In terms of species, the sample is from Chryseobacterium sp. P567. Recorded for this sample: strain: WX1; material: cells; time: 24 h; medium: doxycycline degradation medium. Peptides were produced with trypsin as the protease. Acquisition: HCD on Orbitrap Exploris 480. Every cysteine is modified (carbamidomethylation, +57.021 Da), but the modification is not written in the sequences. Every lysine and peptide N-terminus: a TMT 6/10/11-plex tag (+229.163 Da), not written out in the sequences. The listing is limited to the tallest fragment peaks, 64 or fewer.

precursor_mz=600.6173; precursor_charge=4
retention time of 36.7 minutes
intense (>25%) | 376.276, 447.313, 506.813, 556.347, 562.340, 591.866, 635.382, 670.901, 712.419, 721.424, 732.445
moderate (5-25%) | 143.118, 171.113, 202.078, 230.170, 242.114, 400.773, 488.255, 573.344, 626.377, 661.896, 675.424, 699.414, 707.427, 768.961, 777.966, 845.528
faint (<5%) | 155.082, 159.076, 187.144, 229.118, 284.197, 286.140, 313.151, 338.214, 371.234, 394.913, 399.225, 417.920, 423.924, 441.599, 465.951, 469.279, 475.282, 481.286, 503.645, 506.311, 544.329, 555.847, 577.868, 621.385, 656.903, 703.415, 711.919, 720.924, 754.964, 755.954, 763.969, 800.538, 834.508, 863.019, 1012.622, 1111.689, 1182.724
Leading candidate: VT[Dehydrated]NKDIASATILGLDAK
Confidence in the match: possible
Not ruled out: VTNKD[Dehydrated]IASATILGLDAK (unlikely)
The doubt is over which residue is modified.
Source protein: Dipeptidyl-peptidase (AOB46_08840, A0A0N0IWX9)
Location: 459-475
Precursor neutral mass: 2398.440 Da
Identified fragments, taking the likeliest candidate: 143.12 -> int LG-28; 159.08 -> int AS; 171.11 -> int LG; 229.12 -> int DI; 230.17 -> whole tag; 284.20 -> int ILG; 286.14 -> int GLD; 338.21 -> y4^2; 376.28 -> y1; 399.23 -> int LGLD; 447.31 -> y2; 544.33 -> y3-18; 556.35 -> b6^2; 562.34 -> y3; 591.87 -> b7^2; 626.38 -> b8-18^2; 635.38 -> b8^2; 661.90 -> b9-18^2; 670.90 -> b9^2; 675.42 -> y4; 712.42 -> b10-18^2; 721.42 -> b10^2; 732.45 -> y5; 768.96 -> b11-18^2; 777.97 -> b11^2; 834.51 -> b12^2; 845.53 -> y6; 863.02 -> b13^2; 1111.69 -> b6; 1182.72 -> b7